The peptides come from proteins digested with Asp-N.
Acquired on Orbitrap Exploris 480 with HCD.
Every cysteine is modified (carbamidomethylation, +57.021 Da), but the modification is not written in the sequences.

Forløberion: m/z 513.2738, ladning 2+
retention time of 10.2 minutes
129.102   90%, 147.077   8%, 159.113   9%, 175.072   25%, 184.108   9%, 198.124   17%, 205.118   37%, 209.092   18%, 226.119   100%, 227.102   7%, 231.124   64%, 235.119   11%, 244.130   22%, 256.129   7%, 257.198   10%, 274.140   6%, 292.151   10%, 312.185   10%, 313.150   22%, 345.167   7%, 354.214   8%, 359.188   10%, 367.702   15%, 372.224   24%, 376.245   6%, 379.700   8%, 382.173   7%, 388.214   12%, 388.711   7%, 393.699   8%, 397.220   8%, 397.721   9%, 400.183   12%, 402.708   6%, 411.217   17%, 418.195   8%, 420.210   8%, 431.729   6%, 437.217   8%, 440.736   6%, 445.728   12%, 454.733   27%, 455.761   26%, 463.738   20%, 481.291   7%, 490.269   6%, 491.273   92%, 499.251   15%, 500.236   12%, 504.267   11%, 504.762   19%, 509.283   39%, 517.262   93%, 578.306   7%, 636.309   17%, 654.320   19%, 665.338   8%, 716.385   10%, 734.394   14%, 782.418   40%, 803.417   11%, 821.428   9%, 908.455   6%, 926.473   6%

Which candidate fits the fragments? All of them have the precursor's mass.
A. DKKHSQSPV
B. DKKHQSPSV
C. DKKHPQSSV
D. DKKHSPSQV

C fits best.

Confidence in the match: very strong
What each peak is:
* 147.08 = int(SS-CO)
* 175.07 = int(SS)
* 205.12 = y2
* 226.12 = b2-H2O
* 227.10 = b2-NH3
* 235.12 = int(HP)
* 244.13 = b2
* 257.20 = int(KK)
* 274.14 = y3-H2O
* 292.15 = y3
* 313.15 = int(PQS)
* 354.21 = b3-H2O
* 359.19 = b6-NH3²⁺
* 367.70 = b6²⁺
* 372.22 = b3
* 400.18 = int(PQSS)
* 402.71 = b7-NH3²⁺
* 411.22 = b7²⁺
* 420.21 = y4
* 445.73 = b8-H2O²⁺
* 454.73 = b8²⁺
* 455.76 = y8²⁺
* 481.29 = a4
* 491.27 = b4-H2O
* 499.25 = y5-H2O
* 500.24 = y5-NH3
* 504.27 = p-H2O²⁺
* 504.76 = p-NH3²⁺
* 509.28 = b4
* 517.26 = y5
* 636.31 = y6-H2O
* 654.32 = y6
* 716.39 = b6-H2O
* 734.39 = b6
* 782.42 = y7
* 803.42 = b7-H2O
* 821.43 = b7
* 908.46 = b8